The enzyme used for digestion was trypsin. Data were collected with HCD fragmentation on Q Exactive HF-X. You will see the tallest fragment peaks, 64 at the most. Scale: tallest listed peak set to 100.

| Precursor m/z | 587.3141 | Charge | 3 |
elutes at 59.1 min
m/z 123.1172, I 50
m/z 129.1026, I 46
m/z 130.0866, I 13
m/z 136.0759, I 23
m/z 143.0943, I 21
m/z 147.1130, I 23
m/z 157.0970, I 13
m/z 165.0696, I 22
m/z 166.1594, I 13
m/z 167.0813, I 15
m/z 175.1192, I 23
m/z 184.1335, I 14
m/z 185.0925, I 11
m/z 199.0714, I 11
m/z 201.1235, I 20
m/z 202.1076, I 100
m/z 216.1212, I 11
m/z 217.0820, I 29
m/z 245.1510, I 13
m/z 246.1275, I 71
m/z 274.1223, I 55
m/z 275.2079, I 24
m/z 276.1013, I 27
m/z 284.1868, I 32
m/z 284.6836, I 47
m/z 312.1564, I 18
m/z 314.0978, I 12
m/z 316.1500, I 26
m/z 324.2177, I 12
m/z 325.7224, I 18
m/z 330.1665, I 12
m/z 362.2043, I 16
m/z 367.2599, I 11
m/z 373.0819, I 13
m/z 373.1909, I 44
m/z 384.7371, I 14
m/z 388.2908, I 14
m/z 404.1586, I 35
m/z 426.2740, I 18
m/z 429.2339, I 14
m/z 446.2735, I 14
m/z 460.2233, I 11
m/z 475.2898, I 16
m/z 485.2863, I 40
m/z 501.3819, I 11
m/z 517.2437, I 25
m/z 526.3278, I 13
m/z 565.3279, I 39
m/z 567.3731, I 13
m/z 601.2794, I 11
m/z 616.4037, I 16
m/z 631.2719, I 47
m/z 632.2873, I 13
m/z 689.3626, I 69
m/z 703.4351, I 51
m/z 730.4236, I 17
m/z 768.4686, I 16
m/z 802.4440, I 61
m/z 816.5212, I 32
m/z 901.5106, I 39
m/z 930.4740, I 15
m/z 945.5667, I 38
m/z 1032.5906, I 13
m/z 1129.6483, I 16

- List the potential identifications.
  M[Oxidation]QQLNPSEISDIIKK
Certainty: 0.99
Not ruled out: none in contention

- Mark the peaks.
  129.10 = y(1)-H2O | 130.09 = y(1)-NH3 | 147.11 = y(1) | 275.21 = y(2) | 276.10 = b(2) | 312.16 = internal SEI-H2O | 316.15 = internal ISD | 330.17 = internal SEI | 388.29 = y(3) | 404.16 = b(3) | 429.23 = internal ISDI | 501.38 = y(4) | 517.24 = b(4) | 565.33 = y(10)²⁺ | 616.40 = y(5) | 703.44 = y(6) | 816.52 = y(7) | 945.57 = y(8) | 1032.59 = y(9) | 1129.65 = y(10)